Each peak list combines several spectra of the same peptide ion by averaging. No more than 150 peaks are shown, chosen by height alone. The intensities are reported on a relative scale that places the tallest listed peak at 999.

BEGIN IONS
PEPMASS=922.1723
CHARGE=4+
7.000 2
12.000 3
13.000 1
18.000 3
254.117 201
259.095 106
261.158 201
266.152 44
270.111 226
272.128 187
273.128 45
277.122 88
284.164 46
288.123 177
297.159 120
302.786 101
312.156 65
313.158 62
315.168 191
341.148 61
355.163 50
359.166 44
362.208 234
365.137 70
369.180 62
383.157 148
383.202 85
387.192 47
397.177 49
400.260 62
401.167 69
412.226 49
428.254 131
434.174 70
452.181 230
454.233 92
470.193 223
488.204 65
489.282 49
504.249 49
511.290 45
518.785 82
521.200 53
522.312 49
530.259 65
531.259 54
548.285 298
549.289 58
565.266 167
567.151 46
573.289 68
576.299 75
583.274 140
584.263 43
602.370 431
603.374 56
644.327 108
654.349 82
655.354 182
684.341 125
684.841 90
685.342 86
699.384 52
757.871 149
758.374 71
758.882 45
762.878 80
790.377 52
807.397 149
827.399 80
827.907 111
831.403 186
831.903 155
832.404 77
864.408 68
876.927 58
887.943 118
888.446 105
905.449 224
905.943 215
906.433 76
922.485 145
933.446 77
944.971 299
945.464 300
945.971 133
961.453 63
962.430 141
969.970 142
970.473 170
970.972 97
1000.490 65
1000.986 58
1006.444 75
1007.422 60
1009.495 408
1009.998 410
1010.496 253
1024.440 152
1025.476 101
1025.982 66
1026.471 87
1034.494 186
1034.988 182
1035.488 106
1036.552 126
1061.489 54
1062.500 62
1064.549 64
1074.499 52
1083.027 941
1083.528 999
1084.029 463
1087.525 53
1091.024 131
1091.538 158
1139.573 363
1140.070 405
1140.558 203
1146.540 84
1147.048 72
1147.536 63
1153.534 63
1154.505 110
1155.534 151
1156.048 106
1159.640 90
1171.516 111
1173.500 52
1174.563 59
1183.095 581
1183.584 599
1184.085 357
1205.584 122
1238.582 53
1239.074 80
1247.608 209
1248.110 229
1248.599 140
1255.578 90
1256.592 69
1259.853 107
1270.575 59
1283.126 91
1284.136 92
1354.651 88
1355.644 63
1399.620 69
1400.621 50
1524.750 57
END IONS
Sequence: VTNLTDYGC[+57.0215]FVEIEEGVEGLVHVSEMDWTN[+0.9840]KN [0.80]; else VTNLTDYGC[+57.0215]FVEIEEGVEGLVHVSEMDWTNKN[+0.9840] [0.10]
Localization is not certain.
Peak assignments for the first candidate: 261.16 -> y2, 297.16 -> b3-H2O, 315.17 -> b3, 359.17 -> y3-NH3, 400.26 -> a4, 428.25 -> b4, 511.29 -> b5-H2O, 644.33 -> b6, 790.38 -> b7-NH3, 807.40 -> b7, 864.41 -> b8, 1006.44 -> b9-H2O, 1007.42 -> b9-NH3, 1024.44 -> b9, 1087.53 -> y19 2+, 1153.53 -> b10-H2O, 1154.51 -> b10-NH3, 1171.52 -> b10, 1270.58 -> b11, 1399.62 -> b12, 1400.62 -> b12 isotope

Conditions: The sample was prepared from Escherichia coli. Tandem mass spectra were obtained by HCD.